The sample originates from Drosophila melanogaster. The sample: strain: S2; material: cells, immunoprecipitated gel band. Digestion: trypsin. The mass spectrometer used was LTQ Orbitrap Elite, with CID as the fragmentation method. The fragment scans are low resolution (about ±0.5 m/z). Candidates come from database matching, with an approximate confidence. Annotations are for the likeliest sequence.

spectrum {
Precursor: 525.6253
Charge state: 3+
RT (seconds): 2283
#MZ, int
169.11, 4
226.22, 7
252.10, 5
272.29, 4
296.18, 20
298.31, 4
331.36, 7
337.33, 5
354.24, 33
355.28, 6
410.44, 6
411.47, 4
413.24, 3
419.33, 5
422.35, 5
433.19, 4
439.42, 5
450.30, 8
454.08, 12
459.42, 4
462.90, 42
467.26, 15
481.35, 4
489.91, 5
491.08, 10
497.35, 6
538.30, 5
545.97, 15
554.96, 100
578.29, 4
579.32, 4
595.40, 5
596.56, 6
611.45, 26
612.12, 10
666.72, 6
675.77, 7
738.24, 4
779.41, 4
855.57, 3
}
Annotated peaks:
331.36 → y3
459.42 → y4
596.56 → y5
419.33 → y8^2
462.90 → y9^2
554.96 → y11^2
611.45 → y12^2
226.22 → b2
354.24 → b3
467.26 → b4
538.30 → b5
454.08 → y9-H2O^2
545.97 → y11-H2O^2
337.33 → b3-NH3
450.30 → b4-NH3
481.35 → b10-H2O^2
355.28 → b3 iso1
Candidates:
#1 (-17.03)-QNQLALSAGLHKPSK	near certain, 99%
Modifications: cyclisation to pyroglutamate on the N-terminus
Molecular formula: C69H115N21O21
Calculated monoisotopic mass: 1573.8576 Da
Backbone bonds with an ion: 9 of 14
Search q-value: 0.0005
From protein: LP18708p (nocte, Q9W2U7)
Protein positions: 1252-1266
Protein's organism: Drosophila melanogaster
Precursor neutral mass: 1573.854 Da
Order not shown by the fragments: Q1-N2, A8-L10, P13-K15